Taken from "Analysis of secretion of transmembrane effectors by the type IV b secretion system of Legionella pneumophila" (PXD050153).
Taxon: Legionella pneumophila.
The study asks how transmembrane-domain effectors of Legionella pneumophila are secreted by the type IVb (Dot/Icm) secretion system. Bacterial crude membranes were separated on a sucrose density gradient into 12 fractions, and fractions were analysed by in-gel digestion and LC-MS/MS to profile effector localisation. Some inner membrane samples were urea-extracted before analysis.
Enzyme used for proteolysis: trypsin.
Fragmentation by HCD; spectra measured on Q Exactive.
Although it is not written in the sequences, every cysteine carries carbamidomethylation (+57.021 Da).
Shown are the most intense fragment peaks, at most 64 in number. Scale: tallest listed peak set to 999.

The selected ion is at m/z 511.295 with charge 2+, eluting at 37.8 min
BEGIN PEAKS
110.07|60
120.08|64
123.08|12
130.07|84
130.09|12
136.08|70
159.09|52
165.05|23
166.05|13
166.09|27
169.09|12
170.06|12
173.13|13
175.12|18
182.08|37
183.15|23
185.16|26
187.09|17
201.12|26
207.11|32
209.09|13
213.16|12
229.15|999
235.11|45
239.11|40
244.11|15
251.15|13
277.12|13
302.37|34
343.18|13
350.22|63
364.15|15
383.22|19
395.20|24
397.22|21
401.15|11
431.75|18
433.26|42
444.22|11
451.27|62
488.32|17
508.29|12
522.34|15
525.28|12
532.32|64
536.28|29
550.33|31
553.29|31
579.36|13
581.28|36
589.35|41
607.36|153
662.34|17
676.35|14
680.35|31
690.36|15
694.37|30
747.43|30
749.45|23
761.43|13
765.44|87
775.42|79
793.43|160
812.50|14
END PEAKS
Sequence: VIHTVGWPL, 99%
Cleavages seen: 6 of 8
Neutral mass: 1020.575 Da
Peptide ends: one end was not made by the enzyme
Residues the ladder does not order: V1-I2, P8-L9
Labelled peaks: immonium H 110.07; immonium W 159.09; int. TV-28 173.13; a2 185.16; int. TV 201.12; b2 213.16; y2 229.15; int. HT 239.11; int. GW 244.11; int. IH 251.15; int. VGW 343.18; b3 350.22; int. HTVG 395.20; b7^2 397.22; b4-18 433.26; int. TVGW 444.22; b4 451.27; a5 522.34; b5-18 532.32; b5 550.33; a6 579.36; b6-18 589.35; b6 607.36; a7 765.44; b7-18 775.42; b7 793.43